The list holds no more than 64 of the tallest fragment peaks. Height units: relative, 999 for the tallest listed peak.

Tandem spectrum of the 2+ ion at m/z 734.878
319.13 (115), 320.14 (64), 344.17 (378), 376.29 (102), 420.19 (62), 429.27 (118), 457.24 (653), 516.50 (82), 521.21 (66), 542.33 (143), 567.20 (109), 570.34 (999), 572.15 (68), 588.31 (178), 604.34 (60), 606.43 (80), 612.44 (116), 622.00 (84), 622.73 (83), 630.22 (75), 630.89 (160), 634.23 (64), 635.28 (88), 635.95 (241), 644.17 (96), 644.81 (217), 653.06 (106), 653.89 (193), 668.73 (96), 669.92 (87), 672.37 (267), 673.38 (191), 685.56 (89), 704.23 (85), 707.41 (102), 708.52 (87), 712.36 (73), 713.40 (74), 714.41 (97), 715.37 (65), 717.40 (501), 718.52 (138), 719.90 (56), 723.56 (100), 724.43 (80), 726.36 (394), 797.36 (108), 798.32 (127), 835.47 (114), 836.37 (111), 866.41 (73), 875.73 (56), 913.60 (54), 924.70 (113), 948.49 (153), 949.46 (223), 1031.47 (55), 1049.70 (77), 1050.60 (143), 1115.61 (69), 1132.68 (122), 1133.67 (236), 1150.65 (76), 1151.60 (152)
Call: [+229.1629]-DLVDYITTHY
Chance of being right: 0.99
PTMs: a TMT 6/10/11-plex tag on the N-terminus
Calculated monoisotopic mass: 1467.7449 Da
Explained intensity: 14%
Bond coverage: 5 of 9
Protein match: Mitochondrial-processing peptidase subunit beta (Pmpcb, Q03346)
Protein positions: 225-234
Organism: Rattus norvegicus
Residues whose order the peaks leave open: D1-D4, H9-Y10
Annotation: y2 319.13; y3 420.19; y4 521.21; y5 634.23; b4 672.37; y6 797.36; b5 835.47; b6 948.49; b7-H2O 1031.47; b7 1049.70; b8-H2O 1132.68; b8 1150.65

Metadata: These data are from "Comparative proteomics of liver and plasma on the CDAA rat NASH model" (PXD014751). The sample comes from Rattus norvegicus. Recorded for this sample: strain: Han Wistar (RjHan:WI); time: 12 weeks on diet; diet: CDAA and CSAA animals mixed in one TMT plex. Digestion was done with trypsin. Instrument used: Orbitrap Fusion Lumos. Fragmentation used: CID. Fragment m/z values are accurate only to about 0.5.